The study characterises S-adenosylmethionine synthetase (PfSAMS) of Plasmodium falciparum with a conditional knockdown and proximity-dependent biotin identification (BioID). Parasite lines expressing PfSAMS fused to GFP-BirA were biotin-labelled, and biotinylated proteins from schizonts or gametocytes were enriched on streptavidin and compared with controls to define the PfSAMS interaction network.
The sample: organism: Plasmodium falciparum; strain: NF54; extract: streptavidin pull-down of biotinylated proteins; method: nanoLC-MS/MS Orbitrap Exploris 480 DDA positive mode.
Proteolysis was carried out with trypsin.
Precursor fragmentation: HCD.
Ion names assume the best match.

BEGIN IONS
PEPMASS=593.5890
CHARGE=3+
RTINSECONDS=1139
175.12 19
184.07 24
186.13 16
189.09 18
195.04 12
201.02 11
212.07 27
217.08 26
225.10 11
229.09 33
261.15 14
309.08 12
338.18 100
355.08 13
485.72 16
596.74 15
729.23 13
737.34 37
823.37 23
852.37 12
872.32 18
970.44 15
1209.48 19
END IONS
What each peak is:
175.12	y(1)
338.18	y(2)
737.34	y(5)
852.37	y(6)
1209.48	y(9)
229.09	b(2)
596.74	y(9)-NH3 2+
212.07	b(2)-NH3
Proposed peptide: NNNNINNEDHFDYR, 90%
Molecular formula: C73H103N25O28
Bond coverage: 6 of 13